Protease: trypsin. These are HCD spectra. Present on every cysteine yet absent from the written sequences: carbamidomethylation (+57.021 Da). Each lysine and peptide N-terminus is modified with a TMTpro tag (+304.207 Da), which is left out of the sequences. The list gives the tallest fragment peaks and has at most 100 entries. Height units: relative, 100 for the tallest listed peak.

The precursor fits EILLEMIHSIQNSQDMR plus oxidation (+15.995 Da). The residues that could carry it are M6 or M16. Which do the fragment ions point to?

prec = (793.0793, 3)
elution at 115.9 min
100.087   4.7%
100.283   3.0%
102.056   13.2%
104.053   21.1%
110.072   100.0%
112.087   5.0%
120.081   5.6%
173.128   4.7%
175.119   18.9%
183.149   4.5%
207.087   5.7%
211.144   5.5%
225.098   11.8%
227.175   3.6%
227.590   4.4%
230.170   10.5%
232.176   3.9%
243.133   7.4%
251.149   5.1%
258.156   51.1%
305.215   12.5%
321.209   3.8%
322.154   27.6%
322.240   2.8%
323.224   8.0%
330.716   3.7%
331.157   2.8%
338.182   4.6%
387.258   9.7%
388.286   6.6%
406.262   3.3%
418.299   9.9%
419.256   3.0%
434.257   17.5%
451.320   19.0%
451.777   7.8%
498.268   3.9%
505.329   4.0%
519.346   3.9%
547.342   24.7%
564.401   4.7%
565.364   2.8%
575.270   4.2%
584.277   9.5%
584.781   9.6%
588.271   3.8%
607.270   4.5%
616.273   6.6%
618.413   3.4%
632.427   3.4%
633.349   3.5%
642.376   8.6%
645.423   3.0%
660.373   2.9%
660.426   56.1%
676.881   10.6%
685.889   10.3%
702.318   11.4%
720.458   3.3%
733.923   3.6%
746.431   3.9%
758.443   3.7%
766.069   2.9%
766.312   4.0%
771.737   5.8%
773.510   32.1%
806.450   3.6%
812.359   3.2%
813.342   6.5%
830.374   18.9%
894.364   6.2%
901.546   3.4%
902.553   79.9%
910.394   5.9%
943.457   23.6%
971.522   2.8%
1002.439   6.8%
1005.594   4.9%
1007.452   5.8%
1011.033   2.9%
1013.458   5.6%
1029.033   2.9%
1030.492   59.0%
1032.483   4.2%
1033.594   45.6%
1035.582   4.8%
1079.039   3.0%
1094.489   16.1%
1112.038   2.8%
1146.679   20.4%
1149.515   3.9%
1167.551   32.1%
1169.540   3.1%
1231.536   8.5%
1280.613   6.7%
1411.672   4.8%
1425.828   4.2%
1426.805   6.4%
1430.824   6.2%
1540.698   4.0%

When tested against y2 at 322.154, b6 at 1033.594 and b7 at 1146.679, the placement at M16 holds and the placement at M6 does not. The peptide is EILLEMIHSIQNSQDM[+15.9949]R, with the modification on M16.

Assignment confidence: 99%
Fragment matches: 110.072 [imm. H], 902.553 [b5], 1030.492 [y9-64], 660.426 [b3], 258.156 [y2-64], 1033.594 [b6], 773.510 [b4], 1167.551 [y10-64], 322.154 [y2], 547.342 [b2], 943.457 [y8-64], 104.053 [imm. M], 1146.679 [b7], 830.374 [y7-64], 175.119 [y1], 434.257 [b1], 1094.489 [y9], 102.056 [imm. E], 305.215 [tag ion], 225.098 [int HS], 702.318 [y6-64], 676.881 [b9-18^2+], 685.889 [b9^2+], 584.781 [y10-64^2+ iso1], 584.277 [y10-64^2+], 642.376 [b8^2+], 243.133 [int LE], 616.273 [y10^2+], 1007.452 [y8], 207.087 [int HS-18], 251.149 [int IH], 112.087 [imm. R-17], 1005.594 [a6], 1411.672 [y12-64], 338.182 [int IHS], 607.270 [y10-18^2+], 766.312 [y6], 519.346 [a2], 588.271 [y5-64], 227.175 [int IL], 632.427 [a3], 406.262 [a1]